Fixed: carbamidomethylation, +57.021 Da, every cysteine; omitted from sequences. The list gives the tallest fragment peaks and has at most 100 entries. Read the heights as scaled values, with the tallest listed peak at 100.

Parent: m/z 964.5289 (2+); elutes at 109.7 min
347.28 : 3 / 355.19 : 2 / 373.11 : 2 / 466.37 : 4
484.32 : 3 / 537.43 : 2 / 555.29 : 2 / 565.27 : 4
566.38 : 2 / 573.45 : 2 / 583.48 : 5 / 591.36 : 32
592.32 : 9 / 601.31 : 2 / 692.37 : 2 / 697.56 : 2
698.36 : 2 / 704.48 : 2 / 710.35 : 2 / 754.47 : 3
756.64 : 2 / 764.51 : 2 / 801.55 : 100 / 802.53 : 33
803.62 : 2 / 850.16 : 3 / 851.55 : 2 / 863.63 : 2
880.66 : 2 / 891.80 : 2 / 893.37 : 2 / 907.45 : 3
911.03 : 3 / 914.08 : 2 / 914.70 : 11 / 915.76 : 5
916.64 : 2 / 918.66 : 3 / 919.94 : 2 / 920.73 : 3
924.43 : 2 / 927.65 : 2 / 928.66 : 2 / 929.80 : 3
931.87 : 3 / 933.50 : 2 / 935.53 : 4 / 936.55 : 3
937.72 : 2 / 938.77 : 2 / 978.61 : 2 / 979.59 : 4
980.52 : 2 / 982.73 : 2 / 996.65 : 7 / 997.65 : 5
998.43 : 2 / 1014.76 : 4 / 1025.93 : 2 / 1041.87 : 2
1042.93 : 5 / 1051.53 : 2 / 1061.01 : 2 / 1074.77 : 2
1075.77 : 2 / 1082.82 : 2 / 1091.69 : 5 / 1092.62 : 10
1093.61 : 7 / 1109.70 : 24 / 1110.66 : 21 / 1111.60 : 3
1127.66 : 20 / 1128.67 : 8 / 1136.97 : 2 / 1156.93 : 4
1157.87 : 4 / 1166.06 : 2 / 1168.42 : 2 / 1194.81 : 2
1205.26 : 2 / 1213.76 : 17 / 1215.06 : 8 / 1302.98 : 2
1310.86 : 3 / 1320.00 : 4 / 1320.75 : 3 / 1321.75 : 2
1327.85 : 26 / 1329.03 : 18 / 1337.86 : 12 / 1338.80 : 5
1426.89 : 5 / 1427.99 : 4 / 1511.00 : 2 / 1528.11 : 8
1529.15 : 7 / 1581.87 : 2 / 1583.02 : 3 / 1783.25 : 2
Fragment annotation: y3 (347.28), b5-18 (484.32), b6-18 (583.48), y5 (591.36), y5 M+1 (592.32), b6 (601.31), y6 (704.48), b8-18 (754.47), y7 (801.55), y7 M+1 (802.53), y8 (914.70), y8 M+1 (915.76), b10-18 (996.65), b11-18 (1109.70), b11 (1127.66), b11 M+1 (1128.67), y11 (1213.76), y12-17 (1310.86), y12 (1327.85), y12 M+1 (1329.03), b13 (1337.86), b13 M+1 (1338.80), y13 (1426.89), y13 M+1 (1427.99), b15 (1581.87), b15 M+1 (1583.02)
Peptide call: ETGITVNGNQIPLPFSLK 99%
Molecular formula: C87H142N22O27 | Calculated mass: 1927.0415 Da | Error: +0.9 ppm | Share of listed intensity explained: 62% | Residues whose order the peaks leave open: E1-T5, G8-Q10, P14-F15, S16-K18

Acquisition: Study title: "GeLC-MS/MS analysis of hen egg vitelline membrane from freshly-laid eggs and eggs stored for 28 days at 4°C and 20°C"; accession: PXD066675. The sample was taken from Gallus gallus. Cleavage enzyme: trypsin. Which instrument? LTQ Orbitrap Velos. The fragment scans are low resolution (about ±0.5 m/z).